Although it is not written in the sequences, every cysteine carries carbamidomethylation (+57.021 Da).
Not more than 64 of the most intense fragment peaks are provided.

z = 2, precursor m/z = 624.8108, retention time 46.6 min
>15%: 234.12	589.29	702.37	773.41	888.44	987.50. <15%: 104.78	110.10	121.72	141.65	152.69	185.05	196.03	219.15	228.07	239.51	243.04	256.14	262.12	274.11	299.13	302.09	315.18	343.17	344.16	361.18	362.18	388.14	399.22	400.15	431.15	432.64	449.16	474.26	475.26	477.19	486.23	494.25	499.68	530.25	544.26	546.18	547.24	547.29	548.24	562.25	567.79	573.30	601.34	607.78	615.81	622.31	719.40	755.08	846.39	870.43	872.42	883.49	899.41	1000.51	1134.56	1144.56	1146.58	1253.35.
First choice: NFVDALDALDR
Confidence: 99%
Mods: none; Formula: C54H85N15O19; Monoisotopic mass: 1247.6146 Da; Precursor error: -6.1 ppm; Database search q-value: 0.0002; Taxon: Mycobacterium phage; Neutral mass: 1247.607 Da
Peak assignments: 234.12 a2; 262.12 b2; 343.17 b3-H2O; 344.16 b3-NH3; 361.18 b3; 399.22 VDAL internal; 474.26 y4; 494.25 y9++; 547.24 b5; 567.79 y10++; 589.29 y5; 615.81 precursor-H2O++; 702.37 y6; 773.41 y7; 846.39 b8; 870.43 y8-H2O; 888.44 y8; 987.50 y9; 1134.56 y10

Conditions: The sample was obtained from Mycobacterium phage Bxb1. Experimental condition: material: purified phage particles; extract: SDS lysate, S-trap tryptic digest. The digesting enzyme was trypsin. MS/MS acquired on timsTOF Pro 2.